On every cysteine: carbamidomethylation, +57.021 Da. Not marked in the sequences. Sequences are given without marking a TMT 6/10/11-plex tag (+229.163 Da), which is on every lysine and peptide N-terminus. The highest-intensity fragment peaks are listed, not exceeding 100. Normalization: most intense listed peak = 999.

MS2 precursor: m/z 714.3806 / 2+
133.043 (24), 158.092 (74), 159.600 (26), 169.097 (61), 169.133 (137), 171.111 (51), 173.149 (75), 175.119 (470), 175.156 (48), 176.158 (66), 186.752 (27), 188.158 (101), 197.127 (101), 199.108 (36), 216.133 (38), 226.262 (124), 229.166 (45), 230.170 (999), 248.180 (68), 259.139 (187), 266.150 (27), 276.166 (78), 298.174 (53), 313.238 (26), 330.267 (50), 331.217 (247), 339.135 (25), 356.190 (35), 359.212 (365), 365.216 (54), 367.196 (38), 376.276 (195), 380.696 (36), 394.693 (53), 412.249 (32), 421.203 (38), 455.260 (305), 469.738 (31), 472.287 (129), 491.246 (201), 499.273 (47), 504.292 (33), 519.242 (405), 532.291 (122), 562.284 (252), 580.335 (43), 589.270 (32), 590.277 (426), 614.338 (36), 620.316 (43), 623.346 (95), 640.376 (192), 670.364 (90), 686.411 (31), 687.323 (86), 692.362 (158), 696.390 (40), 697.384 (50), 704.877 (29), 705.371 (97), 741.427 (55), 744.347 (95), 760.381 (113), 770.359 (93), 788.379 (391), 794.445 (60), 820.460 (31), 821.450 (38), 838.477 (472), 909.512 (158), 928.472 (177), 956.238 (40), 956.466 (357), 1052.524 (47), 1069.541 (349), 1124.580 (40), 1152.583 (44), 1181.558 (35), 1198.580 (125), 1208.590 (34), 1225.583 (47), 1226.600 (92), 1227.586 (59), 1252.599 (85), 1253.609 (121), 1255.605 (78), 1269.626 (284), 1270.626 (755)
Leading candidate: ECAPTPAPVTR (almost certain, 99%)
Modified residues: only the fixed ones
Molecular formula: C58[13C]4H103N16[15N]O19S
Matched intensity: 65%
Cleavages seen: 8 of 10
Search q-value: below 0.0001
Source protein: Ankyrin repeat domain-containing protein 11 (ANKRD11, Q6UB99)
Neutral mass: 1426.747 Da
Order taken from the database: P6-A7, P8-V9
Peak annotations:
mz,ion
175.119,y1
276.166,y2
472.287,y4
640.376,y6
741.427,y7
838.477,y8
909.512,y9
455.260,y9++
1069.541,y10
359.212,b1
519.242,b2
590.277,b3
788.379,b5
956.466,b7
1152.583,b9
158.092,y1-NH3
259.139,y2-NH3
623.346,y6-NH3
820.460,y8-H2O
821.450,y8-NH3
1052.524,y10-NH3
331.217,a1
491.246,a2
562.284,a3
760.381,a5
928.472,a7
705.371,parent-H2O++
169.097,int AP
169.133,int PV-CO
171.111,int PT-CO
197.127,int PV
199.108,int PT
266.150,int PAP
298.174,int PVT
365.216,int PAPV
367.196,int APTP
133.043,C(cam) immonium
230.170,cleaved tag

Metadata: The sample was obtained from Homo sapiens. Proteolysis: trypsin. Note that the data were acquired on Orbitrap Fusion with HCD fragmentation.